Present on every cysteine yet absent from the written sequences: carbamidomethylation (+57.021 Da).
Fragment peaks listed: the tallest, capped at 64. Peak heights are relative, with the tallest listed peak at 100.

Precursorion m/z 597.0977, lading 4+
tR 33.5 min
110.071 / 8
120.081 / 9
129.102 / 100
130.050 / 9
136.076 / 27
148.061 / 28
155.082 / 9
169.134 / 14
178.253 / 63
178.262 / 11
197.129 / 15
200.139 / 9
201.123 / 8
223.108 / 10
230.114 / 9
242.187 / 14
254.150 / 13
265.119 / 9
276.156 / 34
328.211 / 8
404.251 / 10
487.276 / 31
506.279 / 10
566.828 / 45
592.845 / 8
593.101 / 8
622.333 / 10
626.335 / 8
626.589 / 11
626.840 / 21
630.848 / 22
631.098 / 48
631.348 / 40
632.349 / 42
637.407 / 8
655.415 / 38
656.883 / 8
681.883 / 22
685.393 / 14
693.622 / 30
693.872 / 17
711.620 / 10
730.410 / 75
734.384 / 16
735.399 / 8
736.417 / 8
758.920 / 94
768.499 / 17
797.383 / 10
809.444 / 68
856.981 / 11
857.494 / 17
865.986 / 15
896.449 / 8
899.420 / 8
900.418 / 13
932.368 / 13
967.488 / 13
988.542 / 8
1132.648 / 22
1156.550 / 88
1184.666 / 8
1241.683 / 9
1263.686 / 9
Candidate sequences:
#1 LKLATQLTGPVMPVRNVYKKE - 99%
Modified residues: none
Formula: C108H185N29O29S
Cleavages seen: 11 of 20
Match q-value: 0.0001
Taxon: Homo sapiens
Precursor neutral mass: 2384.362 Da
Interpreted peaks: 130.05 is y1-H2O, 136.08 is Y immonium, 148.06 is y1, 155.08 is internal GP, 169.13 is b3-H2O 2+, 197.13 is internal PV, 230.11 is internal TQ, 242.19 is b2, 254.15 is internal GPV, 276.16 is y2, 328.21 is b6 2+, 404.25 is y3, 487.28 is y12 3+, 506.28 is y13 3+, 566.83 is y9 2+, 592.85 is prec-NH3 4+, 632.35 is y10 2+, 637.41 is b6-H2O, 655.42 is b6, 681.88 is y11 2+, 730.41 is y12 2+, 758.92 is y13 2+, 768.50 is b7, 809.44 is y14 2+, 856.98 is y15-H2O 2+, 865.99 is y15 2+, 1132.65 is y9, 1263.69 is y10

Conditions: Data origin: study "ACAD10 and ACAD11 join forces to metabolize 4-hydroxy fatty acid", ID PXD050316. This one is from Homo sapiens. Sample conditions: material: cell lysate affinity pull-down; extract: anti-HA pull-down. Protease used: Glu-C. Measured on Orbitrap Fusion Lumos (HCD).